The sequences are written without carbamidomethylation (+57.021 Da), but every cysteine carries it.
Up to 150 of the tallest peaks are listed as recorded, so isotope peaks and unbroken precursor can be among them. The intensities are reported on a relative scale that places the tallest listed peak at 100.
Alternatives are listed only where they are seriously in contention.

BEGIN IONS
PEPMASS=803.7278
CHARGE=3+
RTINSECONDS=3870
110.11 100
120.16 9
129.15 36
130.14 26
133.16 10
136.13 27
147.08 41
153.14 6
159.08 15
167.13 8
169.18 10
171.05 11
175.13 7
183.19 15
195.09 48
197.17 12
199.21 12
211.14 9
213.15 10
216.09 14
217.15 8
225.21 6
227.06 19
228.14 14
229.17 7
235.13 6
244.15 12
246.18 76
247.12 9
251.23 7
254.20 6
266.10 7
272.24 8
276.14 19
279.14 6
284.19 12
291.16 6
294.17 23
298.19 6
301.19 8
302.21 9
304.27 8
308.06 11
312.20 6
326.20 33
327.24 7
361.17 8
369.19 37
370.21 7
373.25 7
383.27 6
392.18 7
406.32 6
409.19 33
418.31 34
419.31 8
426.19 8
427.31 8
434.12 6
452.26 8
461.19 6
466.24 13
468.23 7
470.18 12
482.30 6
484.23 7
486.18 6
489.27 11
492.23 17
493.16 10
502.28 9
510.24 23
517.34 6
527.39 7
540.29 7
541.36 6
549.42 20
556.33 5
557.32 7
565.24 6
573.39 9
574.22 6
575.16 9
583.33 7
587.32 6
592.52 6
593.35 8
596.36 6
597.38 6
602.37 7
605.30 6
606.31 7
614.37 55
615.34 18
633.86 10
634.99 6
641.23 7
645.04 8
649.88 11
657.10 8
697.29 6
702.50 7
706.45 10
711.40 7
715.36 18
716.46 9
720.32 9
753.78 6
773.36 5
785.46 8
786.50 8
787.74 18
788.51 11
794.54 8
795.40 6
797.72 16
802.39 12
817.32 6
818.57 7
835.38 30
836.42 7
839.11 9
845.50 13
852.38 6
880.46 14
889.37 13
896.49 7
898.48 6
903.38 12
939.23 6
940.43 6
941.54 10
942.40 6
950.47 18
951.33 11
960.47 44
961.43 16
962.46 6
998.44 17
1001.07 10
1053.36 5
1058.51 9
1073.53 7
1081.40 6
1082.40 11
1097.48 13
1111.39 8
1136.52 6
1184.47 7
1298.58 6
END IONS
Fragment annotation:
mz,ion
147.08,y_1
246.18,y_2
361.17,y_3
418.31,y_4
517.34,y_5
614.37,y_6
715.36,y_7
903.38,y_9
960.47,y_10
1097.48,y_11
549.42,y_11++
1298.58,y_13
649.88,y_13++
706.45,y_14++
845.50,y_16++
950.47,y_18++
1001.07,y_19++
1058.51,y_20++
1136.52,y_22++
195.09,b_2
294.17,b_3
409.19,b_4
510.24,b_5
304.27,b_6++
720.32,b_7
835.38,b_8
998.44,b_9
657.10,b_12++
898.48,b_17++
129.15,y_1-H2O
596.36,y_6-H2O
276.14,b_3-H2O
492.23,b_5-H2O
889.37,b_17-H2O++
167.13,a_2
797.72,p-H2O+++
110.11,Imm-H
136.13,Imm-Y
419.31,y_4 iso1
615.34,y_6 iso1
716.46,y_7 iso1
961.43,y_10 iso1
Interpretation: HGVDTPIDYLNSHGTSTPVGDVK
Chance of being right: 99%
PTMs: none | Explained intensity: 49% | Cleavages seen: 20 of 22 | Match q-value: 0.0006 | Termini: one end was not made by the enzyme

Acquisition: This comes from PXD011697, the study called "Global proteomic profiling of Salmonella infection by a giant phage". Species sampled: Salmonella phage SPN3US. The sample was digested using trypsin. Which instrument? Orbitrap Fusion Lumos. Expect fragment mass errors of up to 0.5 m/z.